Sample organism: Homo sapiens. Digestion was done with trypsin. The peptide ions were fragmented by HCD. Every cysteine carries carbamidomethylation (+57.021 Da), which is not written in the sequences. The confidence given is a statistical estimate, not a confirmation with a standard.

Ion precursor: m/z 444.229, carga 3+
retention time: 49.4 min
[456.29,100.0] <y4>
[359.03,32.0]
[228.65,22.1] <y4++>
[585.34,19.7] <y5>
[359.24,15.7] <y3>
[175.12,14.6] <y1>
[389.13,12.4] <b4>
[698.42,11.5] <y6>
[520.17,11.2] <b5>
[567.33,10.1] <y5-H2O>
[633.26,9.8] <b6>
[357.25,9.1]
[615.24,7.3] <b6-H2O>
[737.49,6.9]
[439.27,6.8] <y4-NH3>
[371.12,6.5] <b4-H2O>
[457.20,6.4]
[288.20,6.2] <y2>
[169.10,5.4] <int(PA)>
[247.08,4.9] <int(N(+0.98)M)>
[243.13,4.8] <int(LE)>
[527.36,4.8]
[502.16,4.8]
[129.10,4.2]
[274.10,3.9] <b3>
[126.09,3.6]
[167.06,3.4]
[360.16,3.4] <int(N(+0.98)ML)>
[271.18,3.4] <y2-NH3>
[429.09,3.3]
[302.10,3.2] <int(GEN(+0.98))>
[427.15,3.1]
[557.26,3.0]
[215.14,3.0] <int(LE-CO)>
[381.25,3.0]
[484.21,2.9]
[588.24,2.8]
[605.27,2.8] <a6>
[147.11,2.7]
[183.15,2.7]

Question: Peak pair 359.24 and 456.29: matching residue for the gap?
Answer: gap=97.05; residue=proline (P); residue mass=97.05

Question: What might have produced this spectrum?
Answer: SGEN(+0.98)MLLEPALR (confidence 99%)

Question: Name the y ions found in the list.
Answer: y1, y2, y3, y4, y5 and y6.

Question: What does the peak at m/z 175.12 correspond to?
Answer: That peak, m/z 175.12, is y1: the last residue (R), charge 1+.

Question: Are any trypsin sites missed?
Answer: No, none.

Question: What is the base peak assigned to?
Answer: Ion y4 is the peak at m/z 456.29: the last 4 residues (PALR), charge 1+.